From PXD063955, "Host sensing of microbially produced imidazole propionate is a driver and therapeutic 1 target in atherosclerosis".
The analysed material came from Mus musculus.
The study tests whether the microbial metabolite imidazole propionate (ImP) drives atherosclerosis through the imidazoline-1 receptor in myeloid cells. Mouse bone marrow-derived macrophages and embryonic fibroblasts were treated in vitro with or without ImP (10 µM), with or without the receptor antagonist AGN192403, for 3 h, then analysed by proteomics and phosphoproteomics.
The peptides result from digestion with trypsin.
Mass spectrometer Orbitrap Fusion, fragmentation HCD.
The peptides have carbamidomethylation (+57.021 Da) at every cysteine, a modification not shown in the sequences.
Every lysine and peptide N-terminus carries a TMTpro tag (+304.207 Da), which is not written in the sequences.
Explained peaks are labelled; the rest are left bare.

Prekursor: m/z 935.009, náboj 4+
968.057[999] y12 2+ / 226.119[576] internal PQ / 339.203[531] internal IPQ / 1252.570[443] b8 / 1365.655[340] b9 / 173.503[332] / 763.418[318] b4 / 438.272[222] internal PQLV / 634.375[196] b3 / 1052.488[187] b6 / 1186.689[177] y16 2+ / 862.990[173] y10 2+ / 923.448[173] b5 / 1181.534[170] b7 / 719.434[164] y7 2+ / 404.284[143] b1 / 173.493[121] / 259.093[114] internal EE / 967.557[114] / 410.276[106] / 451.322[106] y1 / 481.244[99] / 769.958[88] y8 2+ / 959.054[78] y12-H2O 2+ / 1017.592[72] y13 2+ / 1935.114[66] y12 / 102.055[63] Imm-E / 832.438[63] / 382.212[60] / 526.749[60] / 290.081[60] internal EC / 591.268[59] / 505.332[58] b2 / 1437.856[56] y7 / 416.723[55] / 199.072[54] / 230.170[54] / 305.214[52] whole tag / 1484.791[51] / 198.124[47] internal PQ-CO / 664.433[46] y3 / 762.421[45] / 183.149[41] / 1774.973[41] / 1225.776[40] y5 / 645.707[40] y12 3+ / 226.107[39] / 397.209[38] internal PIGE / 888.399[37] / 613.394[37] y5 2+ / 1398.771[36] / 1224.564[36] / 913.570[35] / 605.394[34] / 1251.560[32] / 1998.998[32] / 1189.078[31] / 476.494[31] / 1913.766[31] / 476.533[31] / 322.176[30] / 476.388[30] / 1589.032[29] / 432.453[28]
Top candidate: VTEECEEAIPQLVPIGETPDKENVK
Assignment confidence: near certain
Other candidates: none found
Modified residues: only the fixed ones
Formula: C145[13C]21H273N33[15N]6O54S
Theoretical neutral mass: 3736.0062 Da
Bond coverage: 17 of 24
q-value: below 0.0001
Protein match: Ribosomal L1 domain-containing protein 1 (Rsl1d1, Q8BVY0)
Location: 343-367
Protein's organism: Mus musculus
Measured neutral mass: 3736.007 Da
Residues the ladder does not order: P10-L12, P14-I15, G16-E17, P19-D20, K21-E22, N23-V24